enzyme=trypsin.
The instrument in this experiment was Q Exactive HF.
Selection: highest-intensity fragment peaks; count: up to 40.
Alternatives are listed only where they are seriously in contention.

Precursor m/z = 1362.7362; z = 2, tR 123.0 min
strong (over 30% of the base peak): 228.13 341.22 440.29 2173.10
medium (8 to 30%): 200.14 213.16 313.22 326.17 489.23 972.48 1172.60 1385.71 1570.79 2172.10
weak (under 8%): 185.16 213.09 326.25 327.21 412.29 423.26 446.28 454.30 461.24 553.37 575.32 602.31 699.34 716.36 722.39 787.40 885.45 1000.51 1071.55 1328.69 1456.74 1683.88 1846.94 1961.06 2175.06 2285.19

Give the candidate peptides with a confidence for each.
NILVIPDLYINAGGVTVSYFEWLK
Posterior probability: 99%

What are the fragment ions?
185.16 int LV-CO | 200.14 a2 | 213.09 int PD | 213.16 int LV | 228.13 b2 | 313.22 a3 | 326.17 int IPD | 326.25 int ILV | 341.22 b3 | 412.29 a4 | 423.26 b4-NH3 | 440.29 b4 | 446.28 y3 | 489.23 int PDLY | 553.37 b5 | 575.32 y4 | 602.31 int PDLYI | 716.36 int PDLYIN | 722.39 y5 | 885.45 y6 | 972.48 y7 | 1071.55 y8 | 1172.60 y9 | 1328.69 y11 | 1385.71 y12 | 1456.74 y13 | 1570.79 y14 | 1683.88 y15 | 1846.94 y16 | 2172.10 y19 | 2173.10 y19 13C | 2285.19 y20

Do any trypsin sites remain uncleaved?
No site was missed.

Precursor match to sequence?
m/z calculated: 1362.7360. Resulting error: +0.1 ppm.

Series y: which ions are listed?
y3, y4, y5, y6, y7, y8, y9, y11, y12, y13, y14, y15, y16, y19 and y20.

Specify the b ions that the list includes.
b2, b3, b4 and b5.